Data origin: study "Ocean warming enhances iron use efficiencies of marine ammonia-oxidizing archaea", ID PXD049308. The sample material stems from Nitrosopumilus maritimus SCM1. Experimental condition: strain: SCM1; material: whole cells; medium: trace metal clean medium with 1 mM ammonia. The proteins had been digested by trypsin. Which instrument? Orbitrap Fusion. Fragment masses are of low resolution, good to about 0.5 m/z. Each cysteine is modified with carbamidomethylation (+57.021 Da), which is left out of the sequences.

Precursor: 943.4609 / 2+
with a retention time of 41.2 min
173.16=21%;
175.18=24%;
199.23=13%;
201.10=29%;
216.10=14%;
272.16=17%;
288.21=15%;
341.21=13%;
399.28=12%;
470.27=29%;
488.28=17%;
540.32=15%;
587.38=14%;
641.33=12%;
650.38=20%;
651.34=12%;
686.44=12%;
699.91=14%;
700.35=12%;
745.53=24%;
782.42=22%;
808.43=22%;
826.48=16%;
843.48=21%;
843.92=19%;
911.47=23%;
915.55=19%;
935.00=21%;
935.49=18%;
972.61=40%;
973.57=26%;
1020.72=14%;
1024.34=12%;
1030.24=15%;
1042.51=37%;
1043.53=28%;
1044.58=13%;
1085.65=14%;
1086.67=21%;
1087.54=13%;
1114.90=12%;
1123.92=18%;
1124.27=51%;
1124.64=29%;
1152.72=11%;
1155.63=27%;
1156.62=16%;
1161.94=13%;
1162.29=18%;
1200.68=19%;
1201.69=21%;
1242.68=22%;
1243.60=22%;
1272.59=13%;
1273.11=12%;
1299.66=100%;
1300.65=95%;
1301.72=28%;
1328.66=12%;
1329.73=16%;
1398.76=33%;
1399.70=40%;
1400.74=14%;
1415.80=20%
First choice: SLASEVGSLMEQNHLDR
Est. probability: 0.99
Other possibilities: none close
Molecular formula: C77H128N24O29S; Precursor mass error: +3.9 ppm; Intensity explained: 48%; Backbone bonds with an ion: 11 of 16; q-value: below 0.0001; Species: Nitrosopumilus maritimus; Measured neutral mass: 1884.907 Da
Matched peaks: 175.18 [y1], 540.32 [y4], 782.42 [y6], 911.47 [y7], 1042.51 [y8], 1155.63 [y9], 1242.68 [y10], 1299.66 [y11], 650.38 [y11²⁺], 1398.76 [y12], 699.91 [y12²⁺], 843.48 [y15²⁺], 201.10 [b2], 272.16 [b3], 488.28 [b5], 587.38 [b6], 341.21 [b4-H2O], 470.27 [b5-H2O], 826.48 [b9-H2O], 1328.66 [b13-H2O], 1329.73 [b13-NH3], 173.16 [a2], 1043.53 [y8 13C], 1156.62 [y9 13C], 1300.65 [y11 13C]